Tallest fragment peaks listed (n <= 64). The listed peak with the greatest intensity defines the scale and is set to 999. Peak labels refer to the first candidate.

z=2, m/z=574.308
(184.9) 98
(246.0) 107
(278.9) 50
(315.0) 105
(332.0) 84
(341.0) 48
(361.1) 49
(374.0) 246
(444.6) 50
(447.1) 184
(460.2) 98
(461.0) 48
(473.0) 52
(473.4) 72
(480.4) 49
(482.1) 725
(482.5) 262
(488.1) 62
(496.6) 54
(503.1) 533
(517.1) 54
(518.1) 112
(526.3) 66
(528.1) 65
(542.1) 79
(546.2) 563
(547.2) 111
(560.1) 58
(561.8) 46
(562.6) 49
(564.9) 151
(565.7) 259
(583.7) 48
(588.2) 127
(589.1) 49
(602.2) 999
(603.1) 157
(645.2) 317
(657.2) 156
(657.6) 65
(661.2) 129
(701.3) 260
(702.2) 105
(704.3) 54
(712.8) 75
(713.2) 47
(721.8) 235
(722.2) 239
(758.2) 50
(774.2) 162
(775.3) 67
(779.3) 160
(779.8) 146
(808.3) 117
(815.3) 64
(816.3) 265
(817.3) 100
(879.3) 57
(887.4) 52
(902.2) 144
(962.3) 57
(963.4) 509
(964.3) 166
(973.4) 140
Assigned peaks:
y2	246.0
y3	374.0
y4	503.1
y5	602.2
y6	701.3
y7	816.3
y8	963.4
y8^2	482.1
b2	184.9
b3	332.0
b4	447.1
b5	546.2
b6	645.2
b7	774.2
b8	902.2
b9	973.4
b5-H2O	528.1
a5	518.1
b5 isotope	547.2
y5 isotope	603.1
y6 isotope	702.2
b7 isotope	775.3
y7 isotope	817.3
y8 isotope	964.3
Best hit: AIFDVVEQAR
Posterior probability: 99%
Next best: none
Formula: C51H82N14O16
Monoisotopic mass: 1146.6033 Da
Share of listed intensity explained: 63%
Cleavages seen: 8 of 9
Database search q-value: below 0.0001
Precursor neutral mass: 1146.601 Da
Residues the ladder does not order: A1-I2

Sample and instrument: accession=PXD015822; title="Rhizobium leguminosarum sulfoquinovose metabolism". Organism(s): Rhizobium cf. leguminosarum. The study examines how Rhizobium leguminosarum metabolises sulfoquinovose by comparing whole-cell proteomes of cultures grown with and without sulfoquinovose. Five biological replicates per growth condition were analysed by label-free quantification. Sample details: material: whole cell lysate; treatment: sulfoquinovose. Digest: trypsin. The fragmentation method was CID, and the measurements were made on LTQ Orbitrap Elite. Expect fragment mass errors of up to 0.5 m/z.